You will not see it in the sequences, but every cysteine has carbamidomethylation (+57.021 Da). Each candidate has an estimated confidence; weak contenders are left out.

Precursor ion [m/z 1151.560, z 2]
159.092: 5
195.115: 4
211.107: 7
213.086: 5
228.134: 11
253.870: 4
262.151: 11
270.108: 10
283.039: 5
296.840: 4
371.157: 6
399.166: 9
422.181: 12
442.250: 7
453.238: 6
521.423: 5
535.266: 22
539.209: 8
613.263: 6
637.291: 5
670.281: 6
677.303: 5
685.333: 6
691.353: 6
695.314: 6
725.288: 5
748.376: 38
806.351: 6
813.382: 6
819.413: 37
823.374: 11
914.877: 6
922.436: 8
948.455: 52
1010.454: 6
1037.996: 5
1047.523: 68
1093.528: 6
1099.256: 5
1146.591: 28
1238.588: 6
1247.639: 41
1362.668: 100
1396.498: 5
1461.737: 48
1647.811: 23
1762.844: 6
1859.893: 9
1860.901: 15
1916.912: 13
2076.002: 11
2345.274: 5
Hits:
  VQGTGPDWVDTVVEAGGVLCSR	0.99
Modified residues: only the fixed ones
Elemental formula: C98H156N28O34S
Monoisotopic mass: 2301.1059 Da
Matched intensity: 82%
Backbone bonds with an ion: 17 of 21
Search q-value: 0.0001
Order not fixed by the main ion series: V1-Q2, G3-T4, G17-V18, S21-R22
Annotation:
| m/z | ion |
|---|---|
| 159.092 | immonium W |
| 211.107 | b2-NH3 |
| 213.086 | internal PD |
| 228.134 | b2 |
| 262.151 | y2 |
| 270.108 | internal GPD |
| 371.157 | internal TGPD |
| 399.166 | internal PDW |
| 422.181 | y3 |
| 535.266 | y4 |
| 613.263 | internal PDWVD |
| 637.291 | b7-H2O |
| 691.353 | y6 |
| 748.376 | y7 |
| 819.413 | y8 |
| 823.374 | b8-H2O |
| 922.436 | b9-H2O |
| 948.455 | y9 |
| 1037.996 | y20^2 |
| 1047.523 | y10 |
| 1146.591 | y11 |
| 1247.639 | y12 |
| 1362.668 | y13 |
| 1461.737 | y14 |
| 1647.811 | y15 |
| 1762.844 | y16 |
| 1859.893 | y17 |
| 1860.901 | y17 13C |
| 1916.912 | y18 |

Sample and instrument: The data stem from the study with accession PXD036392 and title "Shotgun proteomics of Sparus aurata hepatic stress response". The analysed material came from Sparus aurata. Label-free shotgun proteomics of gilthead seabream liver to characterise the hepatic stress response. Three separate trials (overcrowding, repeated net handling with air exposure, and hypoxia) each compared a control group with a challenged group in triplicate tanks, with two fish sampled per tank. Protease: trypsin. MS instrument: Q Exactive.